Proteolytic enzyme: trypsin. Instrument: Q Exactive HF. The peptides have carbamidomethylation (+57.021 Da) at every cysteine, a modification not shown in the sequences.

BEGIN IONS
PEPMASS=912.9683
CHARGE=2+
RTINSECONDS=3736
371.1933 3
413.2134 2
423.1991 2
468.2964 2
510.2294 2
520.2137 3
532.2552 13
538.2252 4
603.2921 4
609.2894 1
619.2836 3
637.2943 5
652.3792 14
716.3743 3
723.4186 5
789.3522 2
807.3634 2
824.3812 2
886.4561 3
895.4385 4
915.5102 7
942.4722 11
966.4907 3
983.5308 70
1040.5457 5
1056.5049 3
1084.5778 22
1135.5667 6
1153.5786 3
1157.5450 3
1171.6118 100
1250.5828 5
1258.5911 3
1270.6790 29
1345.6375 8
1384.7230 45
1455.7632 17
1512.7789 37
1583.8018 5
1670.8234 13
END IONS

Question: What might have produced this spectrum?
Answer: GPSAGANVSTPYAPSPVPR
Certainty: confident
Runners-up: -

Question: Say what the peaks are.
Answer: 423.1991 = b6-H2O; 468.2964 = y4; 538.2252 = b7-NH3; 637.2943 = b8-NH3; 652.3792 = y6; 723.4186 = y7; 824.3812 = b10-H2O; 983.5308 = y9; 1084.5778 = y10; 1171.6118 = y11; 1270.6790 = y12; 1384.7230 = y13; 1455.7632 = y14; 1512.7789 = y15; 1583.8018 = y16

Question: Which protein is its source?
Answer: Putative collagen alpha-1(III) chain, related protein (BN1205_097300, A0A125YIJ7, Toxoplasma gondii), residues 749 to 767.

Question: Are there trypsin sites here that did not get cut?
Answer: No missed sites.